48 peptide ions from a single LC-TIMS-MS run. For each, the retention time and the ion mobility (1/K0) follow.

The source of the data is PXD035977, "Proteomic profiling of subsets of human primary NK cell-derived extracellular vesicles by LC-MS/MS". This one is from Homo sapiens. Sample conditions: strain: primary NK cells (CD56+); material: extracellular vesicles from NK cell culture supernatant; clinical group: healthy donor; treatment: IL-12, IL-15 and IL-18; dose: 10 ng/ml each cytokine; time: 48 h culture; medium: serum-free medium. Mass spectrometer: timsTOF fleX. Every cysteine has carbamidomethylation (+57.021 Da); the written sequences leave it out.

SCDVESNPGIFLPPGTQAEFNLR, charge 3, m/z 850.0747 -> 1/K0 1.048, RT 46.3 min
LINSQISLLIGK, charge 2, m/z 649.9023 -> 1/K0 0.956, RT 38.0 min
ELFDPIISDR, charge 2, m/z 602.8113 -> 1/K0 0.891, RT 35.7 min
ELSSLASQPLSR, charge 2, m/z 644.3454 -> 1/K0 0.935, RT 21.9 min
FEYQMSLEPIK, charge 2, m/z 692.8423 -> 1/K0 0.976, RT 33.2 min
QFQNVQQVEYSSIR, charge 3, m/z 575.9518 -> 1/K0 0.856, RT 23.7 min
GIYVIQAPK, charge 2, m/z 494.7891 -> 1/K0 0.863, RT 22.3 min
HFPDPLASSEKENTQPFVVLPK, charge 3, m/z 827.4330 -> 1/K0 1.071, RT 34.4 min
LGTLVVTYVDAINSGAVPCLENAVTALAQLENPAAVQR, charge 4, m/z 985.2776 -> 1/K0 1.189, RT 65.2 min
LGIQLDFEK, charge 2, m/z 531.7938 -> 1/K0 0.868, RT 32.8 min
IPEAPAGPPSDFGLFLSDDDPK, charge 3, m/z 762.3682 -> 1/K0 0.992, RT 47.7 min
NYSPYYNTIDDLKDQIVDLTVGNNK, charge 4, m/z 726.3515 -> 1/K0 0.957, RT 53.6 min
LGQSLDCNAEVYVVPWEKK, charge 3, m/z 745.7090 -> 1/K0 1.029, RT 33.3 min
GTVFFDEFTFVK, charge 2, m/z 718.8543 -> 1/K0 1.006, RT 49.7 min
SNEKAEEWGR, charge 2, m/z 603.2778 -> 1/K0 0.891, RT 7.9 min
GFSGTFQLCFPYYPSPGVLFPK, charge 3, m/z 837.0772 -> 1/K0 1.089, RT 58.7 min
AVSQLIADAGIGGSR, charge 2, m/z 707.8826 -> 1/K0 0.987, RT 28.9 min
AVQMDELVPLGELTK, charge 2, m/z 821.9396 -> 1/K0 1.077, RT 45.4 min
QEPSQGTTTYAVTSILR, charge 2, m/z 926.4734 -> 1/K0 1.121, RT 31.5 min
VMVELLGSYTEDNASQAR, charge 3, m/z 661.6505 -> 1/K0 0.921, RT 34.0 min
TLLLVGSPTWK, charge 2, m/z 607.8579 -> 1/K0 0.931, RT 36.0 min
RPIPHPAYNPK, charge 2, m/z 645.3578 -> 1/K0 0.965, RT 8.4 min
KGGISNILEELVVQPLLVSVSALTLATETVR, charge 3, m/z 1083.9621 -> 1/K0 1.193, RT 65.7 min
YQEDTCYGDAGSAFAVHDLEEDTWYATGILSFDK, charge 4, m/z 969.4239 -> 1/K0 1.145, RT 57.1 min
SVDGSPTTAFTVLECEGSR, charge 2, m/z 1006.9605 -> 1/K0 1.168, RT 34.6 min
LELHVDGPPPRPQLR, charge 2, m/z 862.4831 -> 1/K0 1.095, RT 22.2 min
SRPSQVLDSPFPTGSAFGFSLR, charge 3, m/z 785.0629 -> 1/K0 0.921, RT 44.3 min
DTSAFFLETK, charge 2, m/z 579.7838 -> 1/K0 0.900, RT 31.4 min
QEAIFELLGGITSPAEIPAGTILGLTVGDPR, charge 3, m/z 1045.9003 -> 1/K0 1.274, RT 65.3 min
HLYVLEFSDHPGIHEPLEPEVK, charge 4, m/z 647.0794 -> 1/K0 0.938, RT 32.1 min
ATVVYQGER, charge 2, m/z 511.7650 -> 1/K0 0.860, RT 9.6 min
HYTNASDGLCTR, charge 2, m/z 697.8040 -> 1/K0 0.968, RT 8.6 min
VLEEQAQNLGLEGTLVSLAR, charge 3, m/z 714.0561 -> 1/K0 0.991, RT 46.4 min
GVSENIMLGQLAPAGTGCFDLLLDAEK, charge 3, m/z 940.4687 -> 1/K0 1.139, RT 57.1 min
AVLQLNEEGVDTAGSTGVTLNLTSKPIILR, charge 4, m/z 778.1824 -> 1/K0 1.050, RT 45.3 min
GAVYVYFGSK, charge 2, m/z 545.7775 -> 1/K0 0.867, RT 24.3 min
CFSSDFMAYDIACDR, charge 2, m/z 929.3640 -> 1/K0 1.124, RT 38.2 min
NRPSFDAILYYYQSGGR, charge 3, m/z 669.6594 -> 1/K0 0.935, RT 37.4 min
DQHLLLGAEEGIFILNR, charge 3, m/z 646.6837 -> 1/K0 0.927, RT 48.8 min
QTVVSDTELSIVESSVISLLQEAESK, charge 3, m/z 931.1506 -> 1/K0 1.173, RT 65.3 min
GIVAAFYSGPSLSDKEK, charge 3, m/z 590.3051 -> 1/K0 0.865, RT 28.1 min
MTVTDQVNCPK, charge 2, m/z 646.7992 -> 1/K0 0.950, RT 12.6 min
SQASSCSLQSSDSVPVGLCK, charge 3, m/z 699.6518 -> 1/K0 0.958, RT 23.0 min
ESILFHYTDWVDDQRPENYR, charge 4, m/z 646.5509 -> 1/K0 0.870, RT 36.0 min
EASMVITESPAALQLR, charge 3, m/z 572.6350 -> 1/K0 0.857, RT 35.3 min
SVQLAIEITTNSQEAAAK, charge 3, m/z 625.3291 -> 1/K0 0.890, RT 30.1 min
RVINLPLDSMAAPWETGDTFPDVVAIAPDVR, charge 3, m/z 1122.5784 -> 1/K0 1.113, RT 57.4 min
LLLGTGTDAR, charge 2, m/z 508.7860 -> 1/K0 0.874, RT 18.0 min